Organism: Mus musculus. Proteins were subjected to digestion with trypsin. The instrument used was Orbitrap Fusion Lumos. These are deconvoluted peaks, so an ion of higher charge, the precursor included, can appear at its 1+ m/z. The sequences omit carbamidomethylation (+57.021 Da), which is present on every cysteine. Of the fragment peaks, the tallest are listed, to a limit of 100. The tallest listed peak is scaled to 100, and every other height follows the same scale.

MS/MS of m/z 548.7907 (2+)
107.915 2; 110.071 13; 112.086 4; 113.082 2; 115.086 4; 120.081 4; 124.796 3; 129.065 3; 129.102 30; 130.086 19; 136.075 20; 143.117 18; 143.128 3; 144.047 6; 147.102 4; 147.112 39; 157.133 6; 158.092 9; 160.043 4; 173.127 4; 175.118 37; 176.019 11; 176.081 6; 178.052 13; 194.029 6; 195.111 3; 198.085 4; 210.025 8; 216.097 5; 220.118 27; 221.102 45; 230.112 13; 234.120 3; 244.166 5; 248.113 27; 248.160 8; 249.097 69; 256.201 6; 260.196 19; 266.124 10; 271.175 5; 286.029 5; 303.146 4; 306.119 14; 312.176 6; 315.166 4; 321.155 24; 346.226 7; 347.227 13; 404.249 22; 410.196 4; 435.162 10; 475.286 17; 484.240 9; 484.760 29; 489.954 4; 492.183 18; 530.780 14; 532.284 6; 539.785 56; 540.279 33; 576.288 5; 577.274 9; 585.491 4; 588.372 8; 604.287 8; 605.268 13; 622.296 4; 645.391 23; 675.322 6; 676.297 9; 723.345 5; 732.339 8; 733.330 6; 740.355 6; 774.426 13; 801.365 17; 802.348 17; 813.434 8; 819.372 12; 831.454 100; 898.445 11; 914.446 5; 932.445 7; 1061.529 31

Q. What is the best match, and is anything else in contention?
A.
- QHGEGLAGSLK (confidence 0.99)

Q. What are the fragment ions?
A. 110.071 = Imm-H | 129.065 = internal AG | 129.102 = y1-H2O | 130.086 = y1-NH3 | 147.112 = y1 | 198.085 = internal AGS-H2O | 216.097 = internal AGS | 248.113 = b2-H2O | 249.097 = b2-NH3 | 260.196 = y2 | 266.124 = b2 | 306.119 = b3-NH3 | 347.227 = y3 | 404.249 = y4 | 435.162 = b4-NH3 | 475.286 = y5 | 484.760 = y10^2 | 492.183 = b5-NH3 | 539.785 = precursor-H2O^2 | 540.279 = precursor-NH3^2 | 588.372 = y6 | 604.287 = b6-H2O | 605.268 = b6-NH3 | 622.296 = b6 | 645.391 = y7 | 675.322 = b7-H2O | 676.297 = b7-NH3 | 732.339 = b8-H2O | 733.330 = b8-NH3 | 774.426 = y8 | 819.372 = b9-H2O | 831.454 = y9

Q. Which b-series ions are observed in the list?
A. b2 and b6.